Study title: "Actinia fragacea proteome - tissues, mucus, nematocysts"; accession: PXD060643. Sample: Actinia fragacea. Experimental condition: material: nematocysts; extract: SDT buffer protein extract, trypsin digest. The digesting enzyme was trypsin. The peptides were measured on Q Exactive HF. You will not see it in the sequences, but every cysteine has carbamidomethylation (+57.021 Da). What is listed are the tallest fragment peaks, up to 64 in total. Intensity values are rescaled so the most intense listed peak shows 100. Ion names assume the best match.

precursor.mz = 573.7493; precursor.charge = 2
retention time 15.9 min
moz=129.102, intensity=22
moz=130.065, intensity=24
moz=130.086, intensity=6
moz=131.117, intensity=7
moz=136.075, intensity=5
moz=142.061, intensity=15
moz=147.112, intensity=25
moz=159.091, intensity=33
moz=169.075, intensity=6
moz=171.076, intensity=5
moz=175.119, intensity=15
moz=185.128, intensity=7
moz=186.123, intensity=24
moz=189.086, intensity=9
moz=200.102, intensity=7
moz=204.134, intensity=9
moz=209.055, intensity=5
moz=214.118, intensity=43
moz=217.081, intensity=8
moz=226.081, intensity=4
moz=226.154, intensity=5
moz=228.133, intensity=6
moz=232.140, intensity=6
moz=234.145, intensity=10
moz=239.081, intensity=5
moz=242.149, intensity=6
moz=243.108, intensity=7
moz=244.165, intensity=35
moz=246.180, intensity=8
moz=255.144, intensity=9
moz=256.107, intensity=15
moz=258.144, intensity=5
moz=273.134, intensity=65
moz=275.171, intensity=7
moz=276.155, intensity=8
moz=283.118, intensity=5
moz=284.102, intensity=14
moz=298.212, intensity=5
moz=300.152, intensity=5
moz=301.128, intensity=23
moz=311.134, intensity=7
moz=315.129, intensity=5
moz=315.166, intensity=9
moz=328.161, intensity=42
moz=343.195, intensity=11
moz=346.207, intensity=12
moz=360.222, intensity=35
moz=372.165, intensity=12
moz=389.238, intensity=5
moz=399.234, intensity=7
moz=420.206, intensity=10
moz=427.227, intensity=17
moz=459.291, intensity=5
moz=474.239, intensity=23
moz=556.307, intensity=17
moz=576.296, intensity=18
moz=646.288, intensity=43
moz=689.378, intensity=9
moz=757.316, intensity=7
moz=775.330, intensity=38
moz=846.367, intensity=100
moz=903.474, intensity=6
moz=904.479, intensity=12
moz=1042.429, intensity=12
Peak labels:
y1	175.119
y2	232.140
y4	474.239
y6	646.288
y7	775.330
y8	846.367
b2	301.128
b3	372.165
y7-H2O	757.316
b2-H2O	283.118
b2-NH3	284.102
a2	273.134
immonium W	159.091
Suggested sequence: NWAEGDNQGR
How sure: 99%
Modified residues: none | Elemental formula: C46H67N17O18 | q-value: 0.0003 | Residues the ladder does not order: N1-W2, G5-D6, N7-Q8